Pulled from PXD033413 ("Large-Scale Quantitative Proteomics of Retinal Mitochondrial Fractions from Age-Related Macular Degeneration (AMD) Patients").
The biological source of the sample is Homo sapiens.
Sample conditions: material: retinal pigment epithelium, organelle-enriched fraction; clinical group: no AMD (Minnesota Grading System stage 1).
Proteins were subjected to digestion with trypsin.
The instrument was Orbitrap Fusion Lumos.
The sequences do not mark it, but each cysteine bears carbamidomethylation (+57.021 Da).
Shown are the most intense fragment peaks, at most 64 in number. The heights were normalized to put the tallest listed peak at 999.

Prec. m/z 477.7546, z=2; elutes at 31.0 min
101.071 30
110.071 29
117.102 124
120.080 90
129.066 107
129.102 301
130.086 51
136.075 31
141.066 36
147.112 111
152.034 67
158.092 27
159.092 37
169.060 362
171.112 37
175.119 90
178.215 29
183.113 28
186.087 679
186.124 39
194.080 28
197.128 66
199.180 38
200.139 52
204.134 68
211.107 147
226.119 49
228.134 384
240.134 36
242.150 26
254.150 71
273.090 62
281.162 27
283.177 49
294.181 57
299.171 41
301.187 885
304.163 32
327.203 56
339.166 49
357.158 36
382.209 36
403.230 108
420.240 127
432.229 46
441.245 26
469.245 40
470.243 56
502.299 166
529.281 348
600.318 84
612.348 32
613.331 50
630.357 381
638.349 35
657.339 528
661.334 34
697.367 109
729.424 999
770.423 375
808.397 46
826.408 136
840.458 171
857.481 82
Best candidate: KEGAAGFFK (0.90)
Chemical formula: C45H67N11O12; Bonds covered: 5 of 8; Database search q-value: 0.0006; Protein match: Intermembrane lipid transfer protein VPS13C (VPS13C, Q709C8); Protein positions: 3545-3553; Protein's organism: Homo sapiens; Precursor neutral mass: 953.495 Da; Residues the ladder does not order: G3-G6
Fragment matches:
- y1, 147.112
- y2, 294.181
- y3, 441.245
- y7, 697.367
- y8, 826.408
- b7, 661.334
- b8, 808.397
- y1-H2O, 129.102
- y1-NH3, 130.086
- b2-H2O, 240.134
- parent-NH3^2, 469.245
- F immonium, 120.080
Probably mixed in: GQIGAPMPGK (2+, m/z 478.25): b2 186.087, y2 204.134, b3 299.171, y3 301.187, y4 432.229, y5 529.281, y6 600.318, y7 657.339, y8 770.423